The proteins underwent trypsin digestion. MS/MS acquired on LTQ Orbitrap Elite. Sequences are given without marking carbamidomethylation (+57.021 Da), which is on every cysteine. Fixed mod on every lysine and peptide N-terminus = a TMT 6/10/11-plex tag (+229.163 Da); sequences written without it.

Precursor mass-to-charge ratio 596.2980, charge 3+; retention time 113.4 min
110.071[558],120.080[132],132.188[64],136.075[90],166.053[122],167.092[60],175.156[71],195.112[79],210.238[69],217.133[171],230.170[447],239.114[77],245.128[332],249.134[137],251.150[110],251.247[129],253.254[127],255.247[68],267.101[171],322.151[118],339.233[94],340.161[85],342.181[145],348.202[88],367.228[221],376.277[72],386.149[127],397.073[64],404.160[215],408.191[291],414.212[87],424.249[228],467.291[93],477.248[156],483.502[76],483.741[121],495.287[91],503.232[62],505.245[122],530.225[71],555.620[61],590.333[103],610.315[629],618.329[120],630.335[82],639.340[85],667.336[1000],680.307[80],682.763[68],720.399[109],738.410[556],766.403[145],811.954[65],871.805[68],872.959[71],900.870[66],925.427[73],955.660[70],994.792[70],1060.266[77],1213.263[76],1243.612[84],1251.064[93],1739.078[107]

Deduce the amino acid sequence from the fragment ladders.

Precursor (3+) at m/z 596.2980: neutral mass 1785.872 Da.

y series from the C-terminal end, starting value H2O + H+ (19.018):
y1 166.053: +147.035 = M(+15.99)
y2 267.101: +101.048 = T
y3 404.160: +137.059 = H
y5 680.307: +276.147 = a mass that would fit L/I + Y
Mass difference, last y ion to MH+: 1106.57 = residues left unassigned

b series, read from the N-terminus, beginning at a proton (1.007):
b1 367.228: +366.221 = H with the terminal +229.16
b2 424.249: +57.021 = G
b3 495.287: +71.038 = A
b4 610.315: +115.028 = D
b5 667.336: +57.021 = G
b6 766.403: +99.067 = V

The complement of y 680.307 lies 341.18 from b 766.403: residues left unassigned

Result: HGADGV{341.18}{276.147}HTM(ox), incomplete where a mass is shown.

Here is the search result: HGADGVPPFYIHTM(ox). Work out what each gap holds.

341.18: PPF, 341.174 by calculation
276.147: YI, 276.147 by calculation
Its calculated mass is 1785.871 Da, and the precursor gives 1785.872.

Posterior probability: 99%
Ions assigned: 110.071 = imm(H), 120.080 = imm(F), 136.075 = imm(Y), 166.053 = y1, 195.112 = int. PP, 217.133 = int. PF-28, 230.170 = tag ion, 239.114 = int. HT, 245.128 = int. PF, 251.150 = int. IH, 267.101 = y2, 339.233 = a1, 340.161 = y3-64, 342.181 = int. PPF, 367.228 = b1, 386.149 = y3-18, 404.160 = y3, 408.191 = int. PFY, 414.212 = int. YIH, 424.249 = b2, 467.291 = a3, 495.287 = b3, 505.245 = int. PPFY, 610.315 = b4, 618.329 = int. PPFYI, 639.340 = a5, 667.336 = b5, 680.307 = y5, 738.410 = a6, 766.403 = b6